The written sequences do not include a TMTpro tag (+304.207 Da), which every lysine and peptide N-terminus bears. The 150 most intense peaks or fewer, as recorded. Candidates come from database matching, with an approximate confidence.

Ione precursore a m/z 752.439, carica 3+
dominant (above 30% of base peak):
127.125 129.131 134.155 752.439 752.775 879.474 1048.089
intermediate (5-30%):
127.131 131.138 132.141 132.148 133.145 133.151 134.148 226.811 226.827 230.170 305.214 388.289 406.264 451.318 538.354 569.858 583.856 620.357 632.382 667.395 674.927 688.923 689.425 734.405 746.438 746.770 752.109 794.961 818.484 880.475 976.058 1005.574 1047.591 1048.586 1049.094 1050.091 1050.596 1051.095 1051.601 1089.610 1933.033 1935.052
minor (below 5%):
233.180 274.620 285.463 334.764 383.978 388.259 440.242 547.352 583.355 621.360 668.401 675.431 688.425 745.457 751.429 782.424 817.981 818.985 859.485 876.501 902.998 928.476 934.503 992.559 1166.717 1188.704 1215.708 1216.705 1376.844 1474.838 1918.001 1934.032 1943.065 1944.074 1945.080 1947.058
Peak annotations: tag reporter (127.13), tag reporter (127.13), tag reporter (129.13), tag reporter (131.14), tag reporter (132.14), tag reporter (132.15), tag reporter (133.15), tag reporter (133.15), tag reporter (134.15), tag reporter (134.16), tag ion (305.21), b1 (406.26), y5^2 (440.24), y1 (451.32), y2 (538.35), NK internal (547.35), b5^2 (583.86), b3 (620.36), b3 isotope (621.36), b6^2 (632.38), y3 (667.40), y3 isotope (668.40), b7^2 (688.92), b7^2 isotope (689.43), b4 (734.41), parent-18^3 (746.44), parent-18^3 isotope (746.77), parent^3 (752.44), parent^3 isotope (752.78), y4 (782.42), b9^2 (794.96), y9^2 (818.48), y9^2 isotope (818.99), b10^2 (859.49), y5 (879.47), y5 isotope (880.48), b11^2 (903.00), y6 (992.56), y7 (1089.61), b7 (1376.84)
Peptide candidates:
* TVDNKPLPDESK (0.99)
Molecular formula: C81[13C]21H170N18[15N]6O31
Monoisotopic mass: 2254.2990 Da
Matched intensity: 68%
Cleavages seen: 10 of 11
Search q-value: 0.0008
Source protein: Lipoprotein (Bd3070, Q6MIS8)
Position in protein: 485-496
Neutral mass: 2254.295 Da
Residues the ladder does not order: V2-D3

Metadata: The digest was prepared with trypsin. Instrument used: Orbitrap Fusion Lumos.